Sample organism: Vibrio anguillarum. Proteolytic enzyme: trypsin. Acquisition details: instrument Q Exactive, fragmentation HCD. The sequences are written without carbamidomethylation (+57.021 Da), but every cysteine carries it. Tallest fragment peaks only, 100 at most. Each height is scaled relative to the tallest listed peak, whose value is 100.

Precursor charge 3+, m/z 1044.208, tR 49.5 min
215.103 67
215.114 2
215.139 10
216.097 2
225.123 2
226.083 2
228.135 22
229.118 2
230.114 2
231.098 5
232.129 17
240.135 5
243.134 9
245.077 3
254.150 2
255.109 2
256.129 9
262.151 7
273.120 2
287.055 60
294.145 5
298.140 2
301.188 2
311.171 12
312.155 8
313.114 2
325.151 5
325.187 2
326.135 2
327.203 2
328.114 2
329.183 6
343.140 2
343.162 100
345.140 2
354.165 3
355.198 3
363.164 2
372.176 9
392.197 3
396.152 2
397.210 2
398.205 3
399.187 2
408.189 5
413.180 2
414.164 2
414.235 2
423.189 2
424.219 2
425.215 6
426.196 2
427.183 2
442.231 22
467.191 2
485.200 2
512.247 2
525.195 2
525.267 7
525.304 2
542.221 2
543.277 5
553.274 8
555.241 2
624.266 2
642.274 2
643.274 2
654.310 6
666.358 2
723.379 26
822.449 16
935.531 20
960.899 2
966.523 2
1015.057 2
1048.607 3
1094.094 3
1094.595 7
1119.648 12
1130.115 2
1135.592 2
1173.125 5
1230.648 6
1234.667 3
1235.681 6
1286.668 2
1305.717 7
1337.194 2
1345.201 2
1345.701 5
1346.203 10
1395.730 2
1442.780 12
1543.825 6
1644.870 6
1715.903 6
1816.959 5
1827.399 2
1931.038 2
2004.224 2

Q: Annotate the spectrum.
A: 262.15: y2 +SR, 425.22: y3 +Y, 553.27: y4 +Q, 666.36: y5 +L, 723.38: y6 +G, 822.45: y7 +V, 935.53: y8 +L, 1048.61: y9 +I, 1119.65: y10 +A, 1305.72: y12 +AD, 1442.78: y13 +H, 1543.83: y14 +T, 1644.87: y15 +T, 1715.90: y16 +A, 1816.96: y17 +T, 1015.06: y19++ +VL, 1094.09: y21++ +GT, 1173.13: y23++ +SA, 1345.20: y26++ +TEN, 215.10: b2 +DV, 343.16: b3 +Q, 442.23: b4 +V, 543.28: b5 +T, 408.19: y3-NH3, 325.15: b3-H2O, 326.14: b3-NH3, 424.22: b4-H2O, 525.27: b5-H2O, 654.31: b6-H2O, 414.24: a4, 215.14: int LT, 216.10: int SAG, 228.14: int VQ, 230.11: int AGT, 231.10: int TE, 255.11: int NSA-H2O, 273.12: int NSA, 311.17: int QVT-H2O, 327.20: int VQV, 329.18: int QVT, 345.14: int TEN, 1094.60: y21++ isotope, 1345.70: y26++ isotope, 1346.20: y26++ 2nd isotope

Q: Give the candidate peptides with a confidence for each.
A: DVQVTENSAGTVLTATTHADAILVGLQYSR (99%)

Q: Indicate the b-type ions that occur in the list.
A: b2, b3, b4 and b5.

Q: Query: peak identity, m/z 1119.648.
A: m/z 1119.648: y10, the last 10 residues (AILVGLQYSR), charge 1+.

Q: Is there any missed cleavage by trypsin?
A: Zero.

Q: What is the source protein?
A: Transporter (EAY07_00235, A0AAW4AYE4), residues 400 to 429; the same sequence is also encoded elsewhere (other genes: 1).